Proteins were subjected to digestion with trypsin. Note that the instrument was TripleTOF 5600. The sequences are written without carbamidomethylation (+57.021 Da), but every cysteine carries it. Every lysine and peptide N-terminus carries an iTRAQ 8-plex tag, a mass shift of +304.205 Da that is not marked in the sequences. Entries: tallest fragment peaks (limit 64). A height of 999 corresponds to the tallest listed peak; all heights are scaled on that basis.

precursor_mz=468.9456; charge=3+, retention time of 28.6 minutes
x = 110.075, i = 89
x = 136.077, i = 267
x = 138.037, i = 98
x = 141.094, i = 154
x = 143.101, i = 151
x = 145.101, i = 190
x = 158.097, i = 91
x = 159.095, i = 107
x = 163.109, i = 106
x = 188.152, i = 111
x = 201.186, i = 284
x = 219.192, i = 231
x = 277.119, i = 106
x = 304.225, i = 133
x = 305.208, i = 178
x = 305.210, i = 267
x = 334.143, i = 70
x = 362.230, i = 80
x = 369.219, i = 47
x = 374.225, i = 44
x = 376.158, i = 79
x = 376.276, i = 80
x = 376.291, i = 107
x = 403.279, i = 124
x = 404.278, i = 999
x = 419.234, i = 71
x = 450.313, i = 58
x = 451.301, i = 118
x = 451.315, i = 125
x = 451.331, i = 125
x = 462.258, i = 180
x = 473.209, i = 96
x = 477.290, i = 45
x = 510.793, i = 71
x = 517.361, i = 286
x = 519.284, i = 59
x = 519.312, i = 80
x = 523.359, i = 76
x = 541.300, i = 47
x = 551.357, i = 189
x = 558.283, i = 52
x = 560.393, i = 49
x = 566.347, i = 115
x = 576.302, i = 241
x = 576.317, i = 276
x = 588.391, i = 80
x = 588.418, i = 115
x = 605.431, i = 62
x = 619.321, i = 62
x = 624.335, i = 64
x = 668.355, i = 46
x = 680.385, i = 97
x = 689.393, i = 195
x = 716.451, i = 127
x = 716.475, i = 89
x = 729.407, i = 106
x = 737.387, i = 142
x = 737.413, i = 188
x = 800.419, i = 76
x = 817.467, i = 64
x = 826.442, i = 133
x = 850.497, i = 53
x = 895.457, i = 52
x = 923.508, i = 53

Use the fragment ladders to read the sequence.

The precursor ion (m/z 468.9456, charge 3+) has a neutral mass of 1403.815 Da.

For the y series, read from the C-terminus and start from water plus a proton (19.018):
y? 462.258: +443.240 = an unread stretch
y? 519.284: +57.026 = G
y? 576.317: +57.033 = G
y? 689.393: +113.076 = L/I
y? 817.467: +128.074 = Q
The gap from the last y ion to the whole peptide (MH+) is 587.36, which corresponds to a gap that may be P + W, after taking off the terminal +304.21 (this step gives no order)

Reading the b ions from the N-terminus, with a proton (1.007) as the start:
b1 404.278: +403.271 = V with the terminal +304.21
b2 517.361: +113.083 = L/I
b3 588.391: +71.030 = A
b4 716.451: +128.060 = Q

From these steps alone: VLAQLGG<443.240>. Read L as L or I.

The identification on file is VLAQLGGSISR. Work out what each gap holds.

443.240: SISR, 443.249 by calculation
Whole peptide: calculated 1403.840 Da, measured 1403.815.

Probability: 99%
Fragment matches:
b1	404.278
b2	517.361
y6	576.317
cleaved tag	305.210
y7	689.393
y4	462.258
b4	716.451
a1	376.291
b3	588.391
y8-NH3	800.419
y8	817.467
y5	519.284
a3	560.393